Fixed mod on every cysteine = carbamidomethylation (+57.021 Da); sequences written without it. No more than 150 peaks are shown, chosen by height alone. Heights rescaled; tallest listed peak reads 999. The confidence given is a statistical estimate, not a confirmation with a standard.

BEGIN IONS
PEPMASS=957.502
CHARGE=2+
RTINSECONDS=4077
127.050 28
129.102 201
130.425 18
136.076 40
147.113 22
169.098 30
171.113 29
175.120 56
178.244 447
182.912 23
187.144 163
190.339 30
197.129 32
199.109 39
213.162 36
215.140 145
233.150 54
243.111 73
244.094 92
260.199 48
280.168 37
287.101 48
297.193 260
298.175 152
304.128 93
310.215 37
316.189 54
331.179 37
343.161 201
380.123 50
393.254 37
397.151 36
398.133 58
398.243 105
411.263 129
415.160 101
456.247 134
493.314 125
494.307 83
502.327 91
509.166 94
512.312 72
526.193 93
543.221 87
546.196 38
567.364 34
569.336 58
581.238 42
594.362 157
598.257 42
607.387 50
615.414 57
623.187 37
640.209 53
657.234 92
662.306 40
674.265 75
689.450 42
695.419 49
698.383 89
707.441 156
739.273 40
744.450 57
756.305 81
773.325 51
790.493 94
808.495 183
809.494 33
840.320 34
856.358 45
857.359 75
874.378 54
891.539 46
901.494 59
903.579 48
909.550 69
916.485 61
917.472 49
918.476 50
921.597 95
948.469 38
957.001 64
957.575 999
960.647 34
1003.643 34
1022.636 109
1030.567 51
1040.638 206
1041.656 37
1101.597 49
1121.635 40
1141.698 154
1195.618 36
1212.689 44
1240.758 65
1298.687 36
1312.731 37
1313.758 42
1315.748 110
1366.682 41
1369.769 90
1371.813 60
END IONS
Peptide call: GDNQQMVTPAKPVTLTLT
Estimated probability: 0.99
Other candidates: -
Modified residues: none | Elemental formula: C82H140N22O28S | Share of listed intensity explained: 34% | Bonds covered: 9 of 17 | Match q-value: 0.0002 | Observed mass: 1912.989 Da
Fragment assignments: 297.193: int(PAK) | 1040.638: y10 | 594.362: int(PAKPVT) | 1141.698: y11 | 298.175: int(VTP) | 215.140: y2-H2O | 411.263: int(PVTL) | 493.314: int(PAKPV) | 1022.636: y10-H2O | 398.243: int(TPAK) | 415.160: b4 | 526.193: b5-NH3 | 657.234: b6-NH3 | 543.221: b5 | 756.305: b7-NH3 | 674.265: b6 | 857.359: b8-NH3 | 512.312: y10-NH3++ | 1240.758: y12 | 1371.813: y13 | 398.133: b4-NH3 | 744.450: y7 | 233.150: y2 | 316.189: y3-H2O | 874.378: b8 | 773.325: b7 | 287.101: b3 | 856.358: b8-H2O | 1366.682: b13 | 280.168: int(VTP-H2O) | 397.151: b4-H2O

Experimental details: The sample was taken from Moorella thermoacetica ATCC 39073. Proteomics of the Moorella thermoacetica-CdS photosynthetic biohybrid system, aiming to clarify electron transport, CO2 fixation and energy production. Conditions of this sample: strain: ATCC 39073. Peptides were produced with trypsin as the protease. Instrument: Orbitrap Fusion Lumos; fragmentation: HCD.